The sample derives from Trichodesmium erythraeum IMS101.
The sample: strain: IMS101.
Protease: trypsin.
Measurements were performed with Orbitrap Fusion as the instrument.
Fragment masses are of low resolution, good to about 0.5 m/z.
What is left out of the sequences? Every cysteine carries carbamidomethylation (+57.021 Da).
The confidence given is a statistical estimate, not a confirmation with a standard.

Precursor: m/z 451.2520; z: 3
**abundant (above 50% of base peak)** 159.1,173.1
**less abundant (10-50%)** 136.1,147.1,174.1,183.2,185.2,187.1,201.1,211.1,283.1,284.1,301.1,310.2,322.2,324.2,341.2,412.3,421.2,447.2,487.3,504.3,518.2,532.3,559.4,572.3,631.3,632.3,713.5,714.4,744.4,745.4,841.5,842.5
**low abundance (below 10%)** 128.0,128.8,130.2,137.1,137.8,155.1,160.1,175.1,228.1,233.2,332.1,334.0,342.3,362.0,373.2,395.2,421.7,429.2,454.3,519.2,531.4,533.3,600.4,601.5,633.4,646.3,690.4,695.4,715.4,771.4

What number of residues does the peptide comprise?
Peptide length = 11 residues.

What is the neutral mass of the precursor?
Multiplying (m/z − 1.00728) by 3 gives a neutral mass of 1350.734 Da.

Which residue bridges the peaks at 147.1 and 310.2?
The gap comes to 163.1. The residue that fits is tyrosine (Y), residue mass 163.1.

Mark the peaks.
- y1, 147.1
- y2, 310.2
- y3, 447.2
- y4, 518.2
- y5, 631.3
- y6, 744.4
- y6²⁺, 373.2
- y7, 841.5
- y7²⁺, 421.2
- b2, 201.1
- y3-H2O, 429.2
- b2-H2O, 183.2
- a2, 173.1
- Y immonium, 136.1
- y4 isotope, 519.2
- y5 isotope, 632.3
- y6 isotope, 745.4
- y7 isotope, 842.5

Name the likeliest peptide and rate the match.
SIFYPILAHYK (prob. 99%)